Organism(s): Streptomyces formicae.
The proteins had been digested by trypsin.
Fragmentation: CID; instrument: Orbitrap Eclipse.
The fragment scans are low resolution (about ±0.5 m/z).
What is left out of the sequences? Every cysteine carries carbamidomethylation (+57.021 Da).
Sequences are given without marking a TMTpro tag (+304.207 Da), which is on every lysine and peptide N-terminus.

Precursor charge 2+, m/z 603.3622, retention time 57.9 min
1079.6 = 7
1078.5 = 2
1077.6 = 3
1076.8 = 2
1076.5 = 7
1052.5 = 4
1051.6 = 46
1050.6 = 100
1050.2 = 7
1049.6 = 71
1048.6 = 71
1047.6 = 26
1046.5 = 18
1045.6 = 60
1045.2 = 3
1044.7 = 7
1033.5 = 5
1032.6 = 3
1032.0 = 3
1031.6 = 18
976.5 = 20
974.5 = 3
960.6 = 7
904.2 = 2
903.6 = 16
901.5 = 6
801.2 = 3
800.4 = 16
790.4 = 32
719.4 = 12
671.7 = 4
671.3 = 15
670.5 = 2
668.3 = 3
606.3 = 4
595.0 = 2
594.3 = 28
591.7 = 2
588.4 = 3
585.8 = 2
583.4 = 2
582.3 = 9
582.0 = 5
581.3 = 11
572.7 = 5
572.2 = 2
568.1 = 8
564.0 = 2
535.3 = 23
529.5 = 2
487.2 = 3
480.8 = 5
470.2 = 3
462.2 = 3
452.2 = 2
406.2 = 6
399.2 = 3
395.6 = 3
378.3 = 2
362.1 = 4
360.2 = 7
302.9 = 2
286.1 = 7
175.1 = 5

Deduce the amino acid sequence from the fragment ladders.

The precursor ion at m/z 603.3622 carries charge 2+, so its neutral mass is 1204.710 Da.

Reading the y ions from the C-terminus, with water plus a proton (19.018) as the start:
y1 175.1: +156.1 = R
y? 487.2: +312.1 = a gap consistent with R + R
y? 671.3: +184.1 = a gap (could be A + L/I, or P + S, in either order)
y? 800.4: +129.1 = E
From the last y ion to the whole peptide (MH+): 405.3 = T with the terminal +304.21

b series, reading in from the N-terminus, initial value a proton (1.007):
b1 406.2: +405.2 = T with the terminal +304.21
b2 535.3: +129.1 = E
b3 606.3: +71.0 = A
b4 719.4: +113.1 = L/I
b5 790.4: +71.0 = A
b6 903.6: +113.2 = L/I
b7 960.6: +57.0 = G
b8 1031.6: +71.0 = A
From the final b ion to the whole peptide (MH+ minus water): 156.1 = R

Record: peptide TEALALGAR, matched; mass 1204.710 Da, calculated. The ladders do not distinguish L from I.

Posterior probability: 0.99
Fragment matches: 175.1 = y1 | 286.1 = y3-NH3 | 378.3 = a1 | 399.2 = y4-NH3 | 406.2 = b1 | 470.2 = y5-NH3 | 487.2 = y5 | 535.3 = b2 | 588.4 = b3-H2O | 594.3 = precursor-H2O++ | 606.3 = b3 | 671.3 = y7 | 719.4 = b4 | 790.4 = b5 | 800.4 = y8 | 903.6 = b6 | 960.6 = b7 | 1031.6 = b8